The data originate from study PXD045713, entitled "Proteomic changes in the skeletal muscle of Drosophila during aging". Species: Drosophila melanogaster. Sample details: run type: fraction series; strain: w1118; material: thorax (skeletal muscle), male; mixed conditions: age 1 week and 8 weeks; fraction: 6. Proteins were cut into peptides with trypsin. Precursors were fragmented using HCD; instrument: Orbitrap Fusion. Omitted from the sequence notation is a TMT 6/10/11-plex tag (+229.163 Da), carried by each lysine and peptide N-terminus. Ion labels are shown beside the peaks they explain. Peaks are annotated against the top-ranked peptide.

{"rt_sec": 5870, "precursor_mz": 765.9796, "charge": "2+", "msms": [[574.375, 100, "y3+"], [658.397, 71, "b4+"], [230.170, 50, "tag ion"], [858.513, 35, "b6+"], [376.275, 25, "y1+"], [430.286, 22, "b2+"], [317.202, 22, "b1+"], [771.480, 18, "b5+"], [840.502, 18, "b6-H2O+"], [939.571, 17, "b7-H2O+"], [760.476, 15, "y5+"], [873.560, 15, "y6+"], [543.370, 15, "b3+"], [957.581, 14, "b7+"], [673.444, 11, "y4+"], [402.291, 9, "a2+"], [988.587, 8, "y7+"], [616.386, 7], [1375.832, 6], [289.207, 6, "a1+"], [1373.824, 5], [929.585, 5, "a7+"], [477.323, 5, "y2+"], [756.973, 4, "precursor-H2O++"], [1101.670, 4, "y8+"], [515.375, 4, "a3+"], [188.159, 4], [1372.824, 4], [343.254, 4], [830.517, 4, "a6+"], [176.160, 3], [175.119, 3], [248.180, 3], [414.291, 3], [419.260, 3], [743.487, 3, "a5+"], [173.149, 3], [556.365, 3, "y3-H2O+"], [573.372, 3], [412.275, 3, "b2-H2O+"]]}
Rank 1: SLLDISVPTK, 99%
Modifications: only the fixed ones
Monoisotopic mass: 1529.9434 Da
Mass error: +0.8 ppm
Share of listed intensity explained: 91%
Backbone bonds with an ion: 9 of 9
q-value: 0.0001
Source protein: Translocon-associated protein subunit delta (Tapdelta, Q7KLX3)
Protein positions: 123-132
Order not shown by the fragments: none